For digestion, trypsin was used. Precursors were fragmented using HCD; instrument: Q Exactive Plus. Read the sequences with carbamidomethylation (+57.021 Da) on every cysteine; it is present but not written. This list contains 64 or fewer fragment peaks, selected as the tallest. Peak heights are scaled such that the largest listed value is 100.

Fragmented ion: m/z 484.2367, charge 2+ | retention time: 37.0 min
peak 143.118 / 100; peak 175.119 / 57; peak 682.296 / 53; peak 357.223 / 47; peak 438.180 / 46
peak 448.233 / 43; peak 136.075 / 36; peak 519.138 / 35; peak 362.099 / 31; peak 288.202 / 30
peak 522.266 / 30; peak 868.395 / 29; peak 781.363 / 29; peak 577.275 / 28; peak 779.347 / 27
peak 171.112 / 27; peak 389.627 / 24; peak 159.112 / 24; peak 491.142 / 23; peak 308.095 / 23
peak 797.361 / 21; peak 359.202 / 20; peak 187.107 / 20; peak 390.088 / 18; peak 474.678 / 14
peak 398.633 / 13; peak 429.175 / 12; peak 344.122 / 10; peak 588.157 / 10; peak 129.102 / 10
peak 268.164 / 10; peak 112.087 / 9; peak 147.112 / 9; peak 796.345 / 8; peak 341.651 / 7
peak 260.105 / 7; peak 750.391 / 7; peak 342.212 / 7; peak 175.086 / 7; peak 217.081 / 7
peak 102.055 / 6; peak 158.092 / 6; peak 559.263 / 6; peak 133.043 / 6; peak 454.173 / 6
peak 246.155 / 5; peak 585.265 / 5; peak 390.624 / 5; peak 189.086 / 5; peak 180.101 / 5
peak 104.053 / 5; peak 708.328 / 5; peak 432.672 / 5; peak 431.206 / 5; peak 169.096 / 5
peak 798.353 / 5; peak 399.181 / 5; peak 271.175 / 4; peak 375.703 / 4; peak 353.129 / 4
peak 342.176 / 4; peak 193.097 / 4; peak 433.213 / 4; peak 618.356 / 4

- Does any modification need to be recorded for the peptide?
  None.

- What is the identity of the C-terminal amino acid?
  R (arginine).

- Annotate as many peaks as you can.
  imm R-NH3 at 112.09 | imm C(cam) at 133.04 | imm Y at 136.08 | y1-NH3 at 158.09 | a2 at 159.11 | b2-H2O at 169.10 | y1 at 175.12 | b2 at 187.11 | b3-H2O at 268.16 | y5++ at 341.65 | y3-NH3 at 342.18 | y3 at 359.20 | y4 at 522.27 | y5 at 682.30 | y6 at 781.36 | y7 at 868.40

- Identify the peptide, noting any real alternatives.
  VSVCYPSR
Reliability: 99%
Lower-ranked matches: n/a

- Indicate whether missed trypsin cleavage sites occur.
  None present.